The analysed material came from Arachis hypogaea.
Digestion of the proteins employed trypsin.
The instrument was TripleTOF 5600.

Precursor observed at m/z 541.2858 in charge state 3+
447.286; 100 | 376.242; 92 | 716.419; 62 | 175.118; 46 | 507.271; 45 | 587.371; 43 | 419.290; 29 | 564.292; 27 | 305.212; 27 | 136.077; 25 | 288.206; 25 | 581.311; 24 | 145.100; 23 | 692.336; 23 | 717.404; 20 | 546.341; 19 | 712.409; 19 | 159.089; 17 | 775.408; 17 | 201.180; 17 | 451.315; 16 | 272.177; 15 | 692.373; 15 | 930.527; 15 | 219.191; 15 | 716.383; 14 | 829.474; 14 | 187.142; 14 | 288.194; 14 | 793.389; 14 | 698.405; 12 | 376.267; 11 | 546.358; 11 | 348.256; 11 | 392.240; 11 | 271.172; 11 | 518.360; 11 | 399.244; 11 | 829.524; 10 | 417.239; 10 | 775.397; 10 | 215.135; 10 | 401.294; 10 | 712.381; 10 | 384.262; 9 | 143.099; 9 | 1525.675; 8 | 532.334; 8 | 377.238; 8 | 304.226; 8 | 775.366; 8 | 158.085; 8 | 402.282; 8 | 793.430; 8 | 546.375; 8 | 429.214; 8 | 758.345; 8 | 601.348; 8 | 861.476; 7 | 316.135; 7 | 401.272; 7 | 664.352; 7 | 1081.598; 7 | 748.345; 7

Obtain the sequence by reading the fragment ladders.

Neutral mass 1620.836 Da (precursor m/z 541.2858, 3+).

We read the y series from the C-terminus, starting from water plus a proton (19.018):
y1 175.118: +156.100 = R
y2 288.206: +113.088 = L/I
y3 401.294: +113.088 = L/I
y4 587.371: +186.077 = W
y5 716.419: +129.048 = E
From the last y ion up to MH+: 905.42 = a gap that this step does not resolve

b ions read from the N-terminal end; the starting point is a proton (1.007):
b1 392.240: +391.233 = S with the terminal +304.21
b2 507.271: +115.031 = D
b3 564.292: +57.021 = G
b5 793.389: +229.097 = maybe Q + T; order not shown

Across the two ladders, b 793.389 to the complement of y 716.419: 113.04 = L/I

So far the sequence reads (+304.21)-SDG{229.097}LEWLLR, with masses in place of the unread parts. Each L may be isoleucine.

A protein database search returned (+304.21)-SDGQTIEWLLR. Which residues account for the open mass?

The gap of 229.097 is QT, calculated 229.106.
Calculated mass 1620.878 Da; observed 1620.836 Da.

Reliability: almost certain
Annotation:
175.118  y1
288.206  y2
401.294  y3
587.371  y4
716.419  y5
930.527  y7
392.240  b1
507.271  b2
564.292  b3
793.389  b5
271.172  y2-NH3
384.262  y3-NH3
698.405  y5-H2O
775.397  b5-H2O
429.214  IEW internal
159.089  imm(W)
305.212  tag ion